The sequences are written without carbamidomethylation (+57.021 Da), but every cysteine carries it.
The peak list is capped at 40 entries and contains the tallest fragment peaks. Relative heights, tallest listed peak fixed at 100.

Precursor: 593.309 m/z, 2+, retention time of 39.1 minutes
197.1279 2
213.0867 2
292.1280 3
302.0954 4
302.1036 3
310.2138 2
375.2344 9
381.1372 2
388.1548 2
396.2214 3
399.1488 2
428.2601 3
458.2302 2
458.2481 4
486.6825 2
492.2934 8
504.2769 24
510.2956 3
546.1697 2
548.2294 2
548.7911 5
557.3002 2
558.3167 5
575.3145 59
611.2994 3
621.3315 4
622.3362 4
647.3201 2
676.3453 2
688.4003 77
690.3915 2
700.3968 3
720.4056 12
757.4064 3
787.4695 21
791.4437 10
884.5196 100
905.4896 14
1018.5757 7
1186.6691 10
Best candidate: DGEPVIAEISR, probability 0.99
Modifications: none
Monoisotopic mass: 1184.6037 Da
Intensity explained: 72%
Bond coverage: 6 of 10
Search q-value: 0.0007
Taxon: Caulobacter vibrioides
Measured neutral mass: 1184.603 Da
Residues the ladder does not order: D1-E3, I9-R11
Ion assignments:
197.1279 2 PV internal
213.0867 2 unassigned
292.1280 3 unassigned
302.0954 4 b3
302.1036 3 unassigned
310.2138 2 PVI internal
375.2344 9 y3
381.1372 2 b4-H2O
388.1548 2 unassigned
396.2214 3 unassigned
399.1488 2 b4
428.2601 3 unassigned
458.2302 2 unassigned
458.2481 4 unassigned
486.6825 2 unassigned
492.2934 8 unassigned
504.2769 24 y4
510.2956 3 unassigned
546.1697 2 unassigned
548.2294 2 unassigned
548.7911 5 unassigned
557.3002 2 y5-H2O
558.3167 5 unassigned
575.3145 59 y5
611.2994 3 b6
621.3315 4 unassigned
622.3362 4 unassigned
647.3201 2 unassigned
676.3453 2 unassigned
688.4003 77 y6
690.3915 2 unassigned
700.3968 3 unassigned
720.4056 12 unassigned
757.4064 3 unassigned
787.4695 21 y7
791.4437 10 unassigned
884.5196 100 y8
905.4896 14 unassigned
1018.5757 7 unassigned
1186.6691 10 unassigned

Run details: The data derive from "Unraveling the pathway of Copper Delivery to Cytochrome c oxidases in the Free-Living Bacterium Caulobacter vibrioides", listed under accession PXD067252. The biological source of the sample is Caulobacter vibrioides NA1000. Sample conditions: strain: NA1000; material: whole cells. The protease here was trypsin. Acquired on timsTOF Pro.